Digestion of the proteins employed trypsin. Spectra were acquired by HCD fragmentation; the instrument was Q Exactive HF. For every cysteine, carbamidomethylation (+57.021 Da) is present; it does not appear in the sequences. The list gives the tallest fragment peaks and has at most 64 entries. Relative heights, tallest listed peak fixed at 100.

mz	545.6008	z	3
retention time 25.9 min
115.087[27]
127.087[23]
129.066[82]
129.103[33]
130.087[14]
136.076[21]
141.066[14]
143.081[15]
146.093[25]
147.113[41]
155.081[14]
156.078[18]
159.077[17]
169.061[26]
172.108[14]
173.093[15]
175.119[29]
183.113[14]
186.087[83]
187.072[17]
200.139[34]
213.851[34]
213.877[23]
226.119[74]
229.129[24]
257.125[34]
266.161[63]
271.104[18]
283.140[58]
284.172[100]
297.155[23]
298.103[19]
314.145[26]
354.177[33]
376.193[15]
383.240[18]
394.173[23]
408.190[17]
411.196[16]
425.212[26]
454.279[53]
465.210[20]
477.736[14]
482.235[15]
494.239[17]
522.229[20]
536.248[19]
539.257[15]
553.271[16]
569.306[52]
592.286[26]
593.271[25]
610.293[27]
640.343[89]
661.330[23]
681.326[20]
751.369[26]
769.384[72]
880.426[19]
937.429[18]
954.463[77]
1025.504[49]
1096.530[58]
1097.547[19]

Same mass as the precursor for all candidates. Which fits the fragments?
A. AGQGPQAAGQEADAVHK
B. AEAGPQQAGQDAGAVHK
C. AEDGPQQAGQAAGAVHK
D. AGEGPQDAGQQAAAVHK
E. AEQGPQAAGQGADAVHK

A - AGQGPQAAGQEADAVHK.

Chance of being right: 99%
Peak identities: 115.09 [int AA-CO]; 127.09 [int GP-CO]; 129.07 [b2]; 129.10 [y1-H2O]; 130.09 [y1-NH3]; 143.08 [int AA]; 147.11 [y1]; 155.08 [int GP]; 159.08 [int AD-CO]; 186.09 [int GQ]; 187.07 [int AD]; 226.12 [int PQ]; 229.13 [a3]; 257.13 [b3]; 266.16 [y2-H2O]; 283.14 [int QGP]; 284.17 [y2]; 297.16 [int PQA]; 314.15 [b4]; 354.18 [int GPQA]; 376.19 [y7-H2O(2+)]; 383.24 [y3]; 394.17 [b5-NH3]; 411.20 [b5]; 425.21 [int PQAAG]; 454.28 [y4]; 477.74 [y9(2+)]; 522.23 [b6-NH3]; 539.26 [b6]; 553.27 [int PQAAGQ]; 569.31 [y5]; 592.29 [b7-H2O]; 593.27 [b7-NH3]; 610.29 [b7]; 640.34 [y6]; 661.33 [y13(2+)]; 681.33 [b8]; 751.37 [y7-H2O]; 769.38 [y7]; 880.43 [y8-NH3]; 937.43 [y9-NH3]; 954.46 [y9]; 1025.50 [y10]; 1096.53 [y11]